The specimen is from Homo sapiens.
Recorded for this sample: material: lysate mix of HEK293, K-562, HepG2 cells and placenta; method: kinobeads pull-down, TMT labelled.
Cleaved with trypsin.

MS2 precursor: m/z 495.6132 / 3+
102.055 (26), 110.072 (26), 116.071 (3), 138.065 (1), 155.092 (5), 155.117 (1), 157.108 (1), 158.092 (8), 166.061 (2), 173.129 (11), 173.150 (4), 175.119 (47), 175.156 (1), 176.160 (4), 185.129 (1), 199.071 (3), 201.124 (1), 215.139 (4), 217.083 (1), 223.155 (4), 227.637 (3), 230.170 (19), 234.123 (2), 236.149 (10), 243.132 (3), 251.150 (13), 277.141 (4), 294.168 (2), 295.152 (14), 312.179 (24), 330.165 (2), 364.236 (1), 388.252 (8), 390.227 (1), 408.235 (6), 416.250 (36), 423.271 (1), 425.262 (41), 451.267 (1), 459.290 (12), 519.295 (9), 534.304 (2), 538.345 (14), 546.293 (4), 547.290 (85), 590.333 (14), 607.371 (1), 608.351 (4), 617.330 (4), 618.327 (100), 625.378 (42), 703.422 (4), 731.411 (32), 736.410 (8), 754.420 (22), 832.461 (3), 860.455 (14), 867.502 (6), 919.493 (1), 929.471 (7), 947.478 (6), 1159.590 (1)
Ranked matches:
* [TMT6plex]-WMALESILHR (0.99)
Theoretical neutral mass: 1483.8172 Da; Precursor error: +0.4 ppm; Backbone bonds with an ion: 9 of 9; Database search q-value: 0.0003; Protein: Epidermal growth factor receptor (EGFR, P00533); Taxon: Homo sapiens; Neutral mass: 1483.818 Da
Matched peaks: 618.327 = b3, 547.290 = b2, 175.119 = y1, 625.378 = y5, 425.262 = y3, 416.250 = b1, 731.411 = b4, 102.055 = immonium E, 110.072 = immonium H, 312.179 = y2, 754.420 = y6, 230.170 = cleaved tag, 295.152 = y2-17, 590.333 = a3, 538.345 = y4, 860.455 = b5, 251.150 = LH internal, 173.129 = SI-28 internal, 519.295 = a2, 736.410 = y6-18, 388.252 = a1, 158.092 = y1-17, 929.471 = b6-18, 408.235 = y3-17, 867.502 = y7, 947.478 = b6, 608.351 = y5-17, 223.155 = LH-28 internal, 215.139 = LE-28 internal, 832.461 = a5, 199.071 = ES-18 internal, 243.132 = LE internal, 330.165 = LES internal, 294.168 = y2-18, 451.267 = SILH internal, 364.236 = ILH internal, 201.124 = SI internal, 185.129 = AL internal, 157.108 = y1-18, 919.493 = a6, 217.083 = ES internal, 607.371 = y5-18